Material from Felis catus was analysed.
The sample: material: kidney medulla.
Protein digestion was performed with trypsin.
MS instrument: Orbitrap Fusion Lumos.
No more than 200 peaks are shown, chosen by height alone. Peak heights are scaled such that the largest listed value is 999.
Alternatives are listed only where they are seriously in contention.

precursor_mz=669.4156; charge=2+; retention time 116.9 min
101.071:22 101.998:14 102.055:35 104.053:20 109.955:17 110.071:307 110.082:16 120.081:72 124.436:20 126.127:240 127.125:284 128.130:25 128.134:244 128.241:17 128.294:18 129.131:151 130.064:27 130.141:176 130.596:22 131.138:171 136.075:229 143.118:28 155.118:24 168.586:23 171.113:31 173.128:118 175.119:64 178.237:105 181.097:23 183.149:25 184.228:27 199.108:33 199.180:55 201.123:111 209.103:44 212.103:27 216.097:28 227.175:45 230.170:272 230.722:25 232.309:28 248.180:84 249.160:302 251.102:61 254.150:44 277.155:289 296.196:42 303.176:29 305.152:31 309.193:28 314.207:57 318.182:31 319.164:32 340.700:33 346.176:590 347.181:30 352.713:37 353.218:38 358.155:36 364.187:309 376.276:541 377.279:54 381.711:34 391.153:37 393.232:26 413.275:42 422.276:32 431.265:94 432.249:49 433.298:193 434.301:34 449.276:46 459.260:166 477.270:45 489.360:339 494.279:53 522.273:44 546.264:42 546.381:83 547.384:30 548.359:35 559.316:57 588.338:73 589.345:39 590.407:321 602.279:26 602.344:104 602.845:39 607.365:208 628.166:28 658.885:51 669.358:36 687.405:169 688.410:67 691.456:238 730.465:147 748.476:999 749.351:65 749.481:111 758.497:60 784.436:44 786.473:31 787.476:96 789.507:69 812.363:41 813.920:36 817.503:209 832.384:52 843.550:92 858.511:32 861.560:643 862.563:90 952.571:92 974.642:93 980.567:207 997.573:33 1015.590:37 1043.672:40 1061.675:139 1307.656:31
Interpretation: LYSILGTTLK(+229.16)
Confidence: 99%
Could also be: none found
Modifications: a TMT 6/10/11-plex tag on K10 | Molecular formula: C60[13C]4H109N12[15N]O17 | Bonds covered: 8 of 9 | Protein's organism: Felis catus | Residues the ladder does not order: L1-Y2
Fragment ions: 376.276 -> y1; 489.360 -> y2; 590.407 -> y3; 691.456 -> y4; 748.476 -> y5; 861.560 -> y6; 974.642 -> y7; 1061.675 -> y8; 277.155 -> b2; 364.187 -> b3; 477.270 -> b4; 730.465 -> y5-H2O; 843.550 -> y6-H2O; 422.276 -> y6-H2O²⁺; 1043.672 -> y8-H2O; 346.176 -> b3-H2O; 459.260 -> b4-H2O; 249.160 -> a2; 449.276 -> a4; 143.118 -> internal-LG-CO; 171.113 -> internal-LG; 173.128 -> internal-SI-CO; 199.180 -> internal-IL-CO; 201.123 -> internal-SI; 227.175 -> internal-IL; 251.102 -> internal-YS; 296.196 -> internal-SIL-H2O; 314.207 -> internal-SIL; 136.075 -> Y immonium; 230.170 -> cleaved tag; 126.127 -> reporter ion; 127.125 -> reporter ion; 128.130 -> reporter ion; 128.134 -> reporter ion; 129.131 -> reporter ion; 130.141 -> reporter ion; 131.138 -> reporter ion; 347.181 -> b3-H2O 13C; 377.279 -> y1 13C; 749.481 -> y5 13C; 862.563 -> y6 13C